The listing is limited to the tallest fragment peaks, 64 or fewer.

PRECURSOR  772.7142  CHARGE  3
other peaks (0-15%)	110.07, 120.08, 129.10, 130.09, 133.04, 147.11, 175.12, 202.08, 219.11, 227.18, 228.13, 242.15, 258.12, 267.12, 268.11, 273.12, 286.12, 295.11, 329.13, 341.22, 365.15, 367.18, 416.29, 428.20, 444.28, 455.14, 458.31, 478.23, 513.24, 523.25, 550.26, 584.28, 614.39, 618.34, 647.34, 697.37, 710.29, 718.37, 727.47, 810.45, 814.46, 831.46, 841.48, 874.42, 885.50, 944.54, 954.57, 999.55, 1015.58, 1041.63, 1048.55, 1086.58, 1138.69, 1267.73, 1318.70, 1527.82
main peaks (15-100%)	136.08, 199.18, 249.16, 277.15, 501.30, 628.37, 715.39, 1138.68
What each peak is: 175.12: y1 +R; 458.31: y4 +AVI; 618.34: y5 +C(cam); 715.39: y6 +P; 814.46: y7 +V; 885.50: y8 +A; 999.55: y9 +N; 1086.58: y10 +S; 295.11: b2 +YM; 455.14: b3 +C(cam); 267.12: a2; 273.12: int SNA; 329.13: int PC(cam)A; 428.20: int AVPC(cam); 550.26: int PVTHD; 110.07: immonium H; 133.04: immonium C(cam); 136.08: immonium Y
Putative IDs: {"YMC(cam)PVTHDILSNAVPC(cam)AVIR": "99%"}
Modified residues: carbamidomethylation on C3 and carbamidomethylation on C16
Elemental formula: C100H162N28O29S3
Precursor error: -0.7 ppm
Intensity explained: 36%
Precursor neutral mass: 2315.121 Da

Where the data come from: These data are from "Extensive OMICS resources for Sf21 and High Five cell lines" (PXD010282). Species in the dataset: Spodoptera frugiperda and Trichoplusia ni. Digestion of the proteins employed trypsin. The peak lists were processed by MaxQuant, which moves fragments of known charge to their 1+ m/z.